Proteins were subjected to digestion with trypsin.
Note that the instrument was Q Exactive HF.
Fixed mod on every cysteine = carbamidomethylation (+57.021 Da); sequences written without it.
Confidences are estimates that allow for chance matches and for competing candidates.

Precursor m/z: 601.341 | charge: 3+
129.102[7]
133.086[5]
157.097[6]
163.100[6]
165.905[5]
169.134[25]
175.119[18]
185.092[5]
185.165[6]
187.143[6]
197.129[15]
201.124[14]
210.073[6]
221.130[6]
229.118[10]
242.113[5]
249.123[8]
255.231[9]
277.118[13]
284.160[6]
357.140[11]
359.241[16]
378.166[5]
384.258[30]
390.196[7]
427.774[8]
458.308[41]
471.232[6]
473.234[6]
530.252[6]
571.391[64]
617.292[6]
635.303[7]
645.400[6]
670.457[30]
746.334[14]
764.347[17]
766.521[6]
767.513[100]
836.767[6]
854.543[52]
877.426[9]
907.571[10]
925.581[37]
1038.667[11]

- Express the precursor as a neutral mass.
  That works out to 1801.001 Da: (m/z − 1.00728) × 3.

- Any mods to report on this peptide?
  No.

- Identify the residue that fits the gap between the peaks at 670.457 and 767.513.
  A difference of 97.056 is observed; it matches proline (P), residue mass 97.053.

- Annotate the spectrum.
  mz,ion
175.12,y1
359.24,y3
458.31,y4
571.39,y5
670.46,y6
767.51,y7
384.26,y7²⁺
854.54,y8
427.77,y8²⁺
925.58,y9
1038.67,y10
229.12,b2
635.30,b6
764.35,b7
877.43,b8
907.57,y9-H2O
617.29,b6-H2O
746.33,b7-H2O
201.12,a2
157.10,internal-SP-CO
169.13,internal-PV-CO
185.09,internal-SP
197.13,internal-PV
249.12,internal-TF
277.12,internal-FE
284.16,internal-SPV
378.17,internal-TFE

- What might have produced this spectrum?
  IDSATFEIASPVLVALR
How sure: near certain
Next best: none in contention